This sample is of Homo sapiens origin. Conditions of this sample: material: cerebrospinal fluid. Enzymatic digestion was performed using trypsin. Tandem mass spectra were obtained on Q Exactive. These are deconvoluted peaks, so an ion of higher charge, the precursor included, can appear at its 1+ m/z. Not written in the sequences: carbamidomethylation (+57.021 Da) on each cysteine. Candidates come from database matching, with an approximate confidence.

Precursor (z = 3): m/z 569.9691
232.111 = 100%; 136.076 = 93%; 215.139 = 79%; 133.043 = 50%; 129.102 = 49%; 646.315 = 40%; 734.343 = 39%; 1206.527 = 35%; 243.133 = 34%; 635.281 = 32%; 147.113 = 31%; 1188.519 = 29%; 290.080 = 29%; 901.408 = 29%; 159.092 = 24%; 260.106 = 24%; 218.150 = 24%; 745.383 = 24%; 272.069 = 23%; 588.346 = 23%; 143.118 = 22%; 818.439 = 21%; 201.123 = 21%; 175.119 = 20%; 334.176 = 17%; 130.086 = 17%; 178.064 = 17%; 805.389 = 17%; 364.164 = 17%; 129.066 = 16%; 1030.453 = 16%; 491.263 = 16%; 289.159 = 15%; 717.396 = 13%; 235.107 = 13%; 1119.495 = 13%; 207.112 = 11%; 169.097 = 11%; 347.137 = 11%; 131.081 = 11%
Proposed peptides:
  VKHNGQIWVLENDR: good, 90%
PTMs: none
Theoretical neutral mass: 1706.8853 Da
Precursor error: +0.1 ppm
Explained intensity: 12%
Cleavages seen: 4 of 13
Protein match: Protein kinase C-binding protein NELL2 (NELL2, Q99435)
Position in protein: 646-659
Precursor neutral mass: 1706.885 Da
Fragment annotation: W immonium = 159.092; y1 = 175.119; b10^2 = 588.346; y5 = 646.315; y6 = 745.383